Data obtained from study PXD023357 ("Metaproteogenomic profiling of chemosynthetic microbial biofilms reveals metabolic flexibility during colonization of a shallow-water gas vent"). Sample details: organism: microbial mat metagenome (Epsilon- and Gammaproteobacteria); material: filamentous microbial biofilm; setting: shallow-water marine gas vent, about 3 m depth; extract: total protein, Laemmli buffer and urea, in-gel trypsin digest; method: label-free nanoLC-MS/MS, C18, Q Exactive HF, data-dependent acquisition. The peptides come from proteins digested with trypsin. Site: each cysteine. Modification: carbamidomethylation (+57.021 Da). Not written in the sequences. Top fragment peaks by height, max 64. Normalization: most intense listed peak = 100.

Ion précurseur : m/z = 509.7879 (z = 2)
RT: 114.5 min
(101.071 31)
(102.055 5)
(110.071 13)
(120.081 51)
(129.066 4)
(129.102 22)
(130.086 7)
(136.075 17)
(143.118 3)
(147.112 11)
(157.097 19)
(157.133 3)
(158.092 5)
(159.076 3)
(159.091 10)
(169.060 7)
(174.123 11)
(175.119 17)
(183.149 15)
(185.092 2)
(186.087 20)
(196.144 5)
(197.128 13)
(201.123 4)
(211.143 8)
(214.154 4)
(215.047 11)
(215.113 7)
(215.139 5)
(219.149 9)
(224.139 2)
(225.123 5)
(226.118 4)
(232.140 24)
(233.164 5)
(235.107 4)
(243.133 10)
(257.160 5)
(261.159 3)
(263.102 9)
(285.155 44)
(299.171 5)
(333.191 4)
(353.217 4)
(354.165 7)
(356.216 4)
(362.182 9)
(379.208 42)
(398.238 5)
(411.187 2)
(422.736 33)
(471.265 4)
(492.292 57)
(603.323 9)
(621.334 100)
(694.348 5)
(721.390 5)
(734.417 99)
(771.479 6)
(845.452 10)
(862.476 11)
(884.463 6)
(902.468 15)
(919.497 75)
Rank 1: VGQLELFGR (strong); VGQIELFGR (very weak)
The sequence fits with Ile and with Leu.
PTMs: none | Formula: C46H75N13O13 | Monoisotopic mass: 1017.5607 Da | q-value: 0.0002 | Residues the ladder does not order: none
Peak assignments for the first candidate:
175.119 → y1
232.140 → y2
379.208 → y3
492.292 → y4
621.334 → y5
734.417 → y6
862.476 → y7
919.497 → y8
157.097 → b2
285.155 → b3
398.238 → b4
158.092 → y1-17
215.113 → y2-17
362.182 → y3-17
603.323 → y5-18
845.452 → y7-17
422.736 → y7-18^2
902.468 → y8-17
129.102 → a2
257.160 → a3
186.087 → int GQ
215.139 → int LE-28
225.123 → int LE-18
233.164 → int LF-28
243.133 → int LE
261.159 → int LF
299.171 → int GQL
356.216 → int LEL
101.071 → immonium Q
102.055 → immonium E
120.081 → immonium F